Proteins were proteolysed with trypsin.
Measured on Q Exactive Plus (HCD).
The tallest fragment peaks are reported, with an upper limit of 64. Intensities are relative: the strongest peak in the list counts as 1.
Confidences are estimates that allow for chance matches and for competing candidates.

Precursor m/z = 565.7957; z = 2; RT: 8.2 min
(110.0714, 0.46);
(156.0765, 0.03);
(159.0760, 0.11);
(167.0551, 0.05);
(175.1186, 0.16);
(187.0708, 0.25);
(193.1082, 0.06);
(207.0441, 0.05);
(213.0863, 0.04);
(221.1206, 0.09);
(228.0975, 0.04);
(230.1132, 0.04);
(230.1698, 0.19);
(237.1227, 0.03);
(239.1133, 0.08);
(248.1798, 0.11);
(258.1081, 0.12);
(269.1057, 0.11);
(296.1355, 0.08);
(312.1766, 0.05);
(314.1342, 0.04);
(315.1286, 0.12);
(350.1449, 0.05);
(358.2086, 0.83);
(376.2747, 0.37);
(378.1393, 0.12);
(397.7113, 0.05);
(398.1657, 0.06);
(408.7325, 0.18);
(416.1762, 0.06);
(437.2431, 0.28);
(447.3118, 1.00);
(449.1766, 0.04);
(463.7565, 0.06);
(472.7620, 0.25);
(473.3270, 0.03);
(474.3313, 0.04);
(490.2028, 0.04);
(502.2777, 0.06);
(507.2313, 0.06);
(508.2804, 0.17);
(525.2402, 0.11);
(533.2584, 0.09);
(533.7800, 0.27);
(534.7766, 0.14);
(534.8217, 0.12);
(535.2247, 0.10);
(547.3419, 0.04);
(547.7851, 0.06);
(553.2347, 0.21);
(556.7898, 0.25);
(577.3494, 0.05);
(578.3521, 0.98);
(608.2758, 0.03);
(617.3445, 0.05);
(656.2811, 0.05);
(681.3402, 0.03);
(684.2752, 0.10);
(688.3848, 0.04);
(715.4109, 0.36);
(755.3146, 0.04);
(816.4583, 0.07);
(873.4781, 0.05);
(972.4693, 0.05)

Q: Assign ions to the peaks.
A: 376.27 is y1+, 447.31 is y2+, 578.35 is y3+, 715.41 is y4+, 358.21 is y4++, 816.46 is y5+, 408.73 is y5++, 873.48 is y6+, 437.24 is y6++, 472.76 is y7++, 508.28 is y8++, 187.07 is b2+, 258.11 is b3+, 315.13 is b4+, 416.18 is b5+, 553.23 is b6+, 684.28 is b7+, 755.31 is b8+, 463.76 is y7-H2O++, 398.17 is b5-H2O+, 535.22 is b6-H2O+, 159.08 is a2+, 230.11 is a3+, 525.24 is a6+, 656.28 is a7+, 556.79 is p-H2O++, 239.11 is internal TH, 269.11 is internal HM, 296.14 is internal GTH, 110.07 is immonium H, 230.17 is tag ion

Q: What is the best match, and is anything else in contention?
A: DAAGTHMAK(+229.16)
Est. probability: 99%

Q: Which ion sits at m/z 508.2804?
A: m/z 508.2804 = y8++; the last 8 residues (AAGTHMAK), charge 2+.

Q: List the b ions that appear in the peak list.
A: b2, b3, b4, b5, b6, b7 and b8.